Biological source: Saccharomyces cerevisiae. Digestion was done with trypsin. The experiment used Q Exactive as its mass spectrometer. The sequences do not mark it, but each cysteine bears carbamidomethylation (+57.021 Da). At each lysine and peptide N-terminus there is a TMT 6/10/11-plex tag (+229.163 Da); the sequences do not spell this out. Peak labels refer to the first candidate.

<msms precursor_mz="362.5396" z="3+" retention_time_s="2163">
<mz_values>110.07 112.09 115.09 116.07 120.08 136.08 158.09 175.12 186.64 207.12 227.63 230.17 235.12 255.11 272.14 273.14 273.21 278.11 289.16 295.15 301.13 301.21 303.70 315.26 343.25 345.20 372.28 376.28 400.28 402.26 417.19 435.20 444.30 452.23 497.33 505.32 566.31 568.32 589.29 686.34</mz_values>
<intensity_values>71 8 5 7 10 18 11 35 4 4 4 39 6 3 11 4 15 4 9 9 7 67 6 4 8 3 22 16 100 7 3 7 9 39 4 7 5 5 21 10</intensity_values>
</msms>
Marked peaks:
mz,ion
175.12,y1 +R
289.16,y2 +N
452.23,y3 +Y
589.29,y4 +H
295.15,y4²⁺
686.34,y5 +P
301.21,b1 +A
400.28,b2 +V
497.33,b3 +P
158.09,y1-NH3
272.14,y2-NH3
435.20,y3-NH3
273.21,a1
372.28,a2
207.12,internal PH-CO
235.12,internal PH
273.14,internal HY-CO
278.11,internal YN
301.13,internal HY
110.07,immonium H
112.09,immonium R-NH3
136.08,immonium Y
230.17,cleaved tag
Match: AVPHYNR, 99%
Mods: only the fixed ones
Calculated monoisotopic mass: 1084.5981 Da
Mass error: -1.0 ppm
Matched intensity: 83%
Bond coverage: 6 of 6
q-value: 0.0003